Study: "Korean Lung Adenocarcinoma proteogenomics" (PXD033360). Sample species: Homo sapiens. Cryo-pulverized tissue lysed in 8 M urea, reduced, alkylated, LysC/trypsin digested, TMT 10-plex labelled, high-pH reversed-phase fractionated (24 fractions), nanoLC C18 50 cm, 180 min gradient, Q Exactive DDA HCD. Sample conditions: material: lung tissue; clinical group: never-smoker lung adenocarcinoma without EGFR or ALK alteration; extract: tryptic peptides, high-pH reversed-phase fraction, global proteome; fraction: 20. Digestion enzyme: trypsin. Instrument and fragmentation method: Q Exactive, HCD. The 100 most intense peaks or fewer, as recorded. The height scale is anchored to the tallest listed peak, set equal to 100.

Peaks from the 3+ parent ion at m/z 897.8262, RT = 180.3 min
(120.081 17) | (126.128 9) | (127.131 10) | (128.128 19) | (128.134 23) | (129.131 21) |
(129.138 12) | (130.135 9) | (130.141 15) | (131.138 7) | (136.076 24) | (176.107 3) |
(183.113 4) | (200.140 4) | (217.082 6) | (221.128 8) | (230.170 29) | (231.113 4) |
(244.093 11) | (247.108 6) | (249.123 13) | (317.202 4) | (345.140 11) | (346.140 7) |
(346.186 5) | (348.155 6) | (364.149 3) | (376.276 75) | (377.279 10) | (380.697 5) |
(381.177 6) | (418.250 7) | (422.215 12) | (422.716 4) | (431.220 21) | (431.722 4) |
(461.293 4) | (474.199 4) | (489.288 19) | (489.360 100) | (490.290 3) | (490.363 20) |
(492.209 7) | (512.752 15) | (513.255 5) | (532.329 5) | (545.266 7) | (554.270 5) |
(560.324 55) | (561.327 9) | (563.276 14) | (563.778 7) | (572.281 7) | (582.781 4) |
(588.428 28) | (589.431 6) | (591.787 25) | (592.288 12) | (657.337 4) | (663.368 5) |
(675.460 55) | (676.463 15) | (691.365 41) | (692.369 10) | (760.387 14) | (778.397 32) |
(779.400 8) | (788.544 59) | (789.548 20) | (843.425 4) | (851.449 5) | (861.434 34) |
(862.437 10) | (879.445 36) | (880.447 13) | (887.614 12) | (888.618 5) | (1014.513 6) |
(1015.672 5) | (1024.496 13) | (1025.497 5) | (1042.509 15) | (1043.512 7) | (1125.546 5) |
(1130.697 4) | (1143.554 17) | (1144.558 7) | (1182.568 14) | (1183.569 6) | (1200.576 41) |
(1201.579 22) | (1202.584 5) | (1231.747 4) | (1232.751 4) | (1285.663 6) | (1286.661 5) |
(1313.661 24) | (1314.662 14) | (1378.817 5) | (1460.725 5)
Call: (+229.16)-STAAMSTYTGIFTDQVLSVLK(+229.16) (99%)
Modifications: a TMT 6/10/11-plex tag on the N-terminus and a TMT 6/10/11-plex tag on K21 | Elemental formula: C115[13C]8H201N25[15N]2O37S | Calculated monoisotopic mass: 2690.4606 Da | Precursor error: -1.4 ppm | Intensity explained: 86% | Bond coverage: 20 of 20 | Source protein: Apolipoprotein C-II (APOC2, P02655) | Location: 78-98 | Species: Homo sapiens | Neutral mass: 2690.457 Da | Order taken from the database: none
Explained peaks:
* 376.276 = y1
* 489.360 = y2
* 588.428 = y3
* 675.460 = y4
* 788.544 = y5
* 887.614 = y6
* 1015.672 = y7
* 1130.697 = y8
* 1231.747 = y9
* 1378.817 = y10
* 317.202 = b1
* 418.250 = b2
* 489.288 = b3
* 560.324 = b4
* 691.365 = b5
* 778.397 = b6
* 879.445 = b7
* 1042.509 = b8
* 1143.554 = b9
* 1200.576 = b10
* 1313.661 = b11
* 1460.725 = b12
* 760.387 = b6-H2O
* 861.434 = b7-H2O
* 1024.496 = b8-H2O
* 1125.546 = b9-H2O
* 1182.568 = b10-H2O
* 461.293 = a3
* 532.329 = a4
* 663.368 = a5
* 851.449 = a7
* 1014.513 = a8
* 1285.663 = a11
* 217.082 = int(TD)
* 221.128 = int(FT-CO)
* 231.113 = int(FT-H2O)
* 244.093 = int(DQ)
* 249.123 = int(FT)
* 345.140 = int(TDQ)
* 346.140 = int(FTD-H2O)
* 364.149 = int(FTD)
* 492.209 = int(FTDQ)
* 120.081 = immonium F
* 136.076 = immonium Y
* 230.170 = cleaved tag
* 126.128 = reporter ion
* 127.131 = reporter ion
* 128.128 = reporter ion
* 128.134 = reporter ion
* 129.131 = reporter ion
* 129.138 = reporter ion
* 130.135 = reporter ion
* 130.141 = reporter ion
* 131.138 = reporter ion
* 377.279 = y1 isotope
* 490.290 = b3 isotope
* 490.363 = y2 isotope
* 561.327 = b4 isotope
* 589.431 = y3 isotope
* 676.463 = y4 isotope
* 692.369 = b5 isotope
* 779.400 = b6 isotope
* 789.548 = y5 isotope
* 862.437 = b7-H2O isotope
* 880.447 = b7 isotope
* 888.618 = y6 isotope
* 1025.497 = b8-H2O isotope
* 1043.512 = b8 isotope
* 1144.558 = b9 isotope
* 1183.569 = b10-H2O isotope
* 1201.579 = b10 isotope
* 1202.584 = b10 2nd isotope
* 1232.751 = y9 isotope
* 1286.661 = a11 isotope
* 1314.662 = b11 isotope